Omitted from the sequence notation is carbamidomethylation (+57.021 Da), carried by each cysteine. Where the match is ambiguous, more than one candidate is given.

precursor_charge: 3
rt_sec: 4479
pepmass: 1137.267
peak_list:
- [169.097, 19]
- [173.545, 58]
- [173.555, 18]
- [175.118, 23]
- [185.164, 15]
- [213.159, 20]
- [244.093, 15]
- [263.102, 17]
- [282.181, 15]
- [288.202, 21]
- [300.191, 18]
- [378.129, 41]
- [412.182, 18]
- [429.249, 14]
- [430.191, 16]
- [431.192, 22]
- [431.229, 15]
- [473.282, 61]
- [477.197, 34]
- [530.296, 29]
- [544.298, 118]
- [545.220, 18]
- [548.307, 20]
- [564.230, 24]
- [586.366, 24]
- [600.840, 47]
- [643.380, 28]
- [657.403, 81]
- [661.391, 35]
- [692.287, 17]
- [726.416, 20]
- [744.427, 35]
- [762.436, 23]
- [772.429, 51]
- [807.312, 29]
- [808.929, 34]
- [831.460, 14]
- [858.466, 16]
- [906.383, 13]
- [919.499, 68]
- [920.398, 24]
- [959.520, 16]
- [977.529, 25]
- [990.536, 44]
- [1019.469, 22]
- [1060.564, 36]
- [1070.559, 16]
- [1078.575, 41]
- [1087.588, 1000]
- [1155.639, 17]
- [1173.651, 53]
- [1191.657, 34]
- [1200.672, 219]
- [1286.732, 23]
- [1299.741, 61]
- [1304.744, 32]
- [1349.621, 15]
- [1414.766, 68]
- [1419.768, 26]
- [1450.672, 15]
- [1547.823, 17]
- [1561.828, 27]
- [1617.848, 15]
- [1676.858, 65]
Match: VLSFTLTSQTLLDQSVDFDVLPAFDALGQLR
Match probability: 99%
Chemical formula: C155H245N37O49 | Backbone bonds with an ion: 25 of 30 | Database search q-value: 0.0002 | Protein match: 2'-5'-oligoadenylate synthase 3 (Oas3, Q8VI93) | Taxon: Mus musculus | Observed mass: 3408.779 Da | Stretches of unproven order: V1-L2, F4-T5, S8-Q9, S15-V16, G28-Q29
Peaks accounted for:
y1: 175.118
y2: 288.202
y4: 473.282
y5: 586.366
y6: 657.403
y7: 772.429
y8: 919.499
y9: 990.536
y10: 1087.588
y10²⁺: 544.298
y11: 1200.672
y11²⁺: 600.840
y12: 1299.741
y13: 1414.766
y14: 1561.828
y15: 1676.858
b2: 213.159
b3: 300.191
b5: 548.307
b6: 661.391
b7: 762.436
b9: 977.529
b10: 1078.575
b11: 1191.657
b12: 1304.744
b13: 1419.768
b14: 1547.823
y10-NH3: 1070.559
b3-H2O: 282.181
b4-H2O: 429.249
b5-H2O: 530.296
b6-H2O: 643.380
b7-H2O: 744.427
b8-H2O: 831.460
b9-H2O: 959.520
b10-H2O: 1060.564
b11-H2O: 1173.651
b12-H2O: 1286.732
b15-NH3: 1617.848
a2: 185.164
internal PA: 169.097
internal DQ: 244.093
internal DF: 263.102
internal DFD: 378.129
internal DQSV: 430.191
internal PAFD: 431.192
internal VDFD: 477.197

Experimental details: Origin (species): Mus musculus. Recorded for this sample: material: macrophage protein extract; treatment: LPS stimulation overnight; dose: 500 ng/ml LPS; extract: immunoprecipitation with biotinylated monoclonal antibody. Protein cleavage by trypsin. Spectra were acquired by HCD fragmentation; the instrument was Orbitrap Fusion Lumos.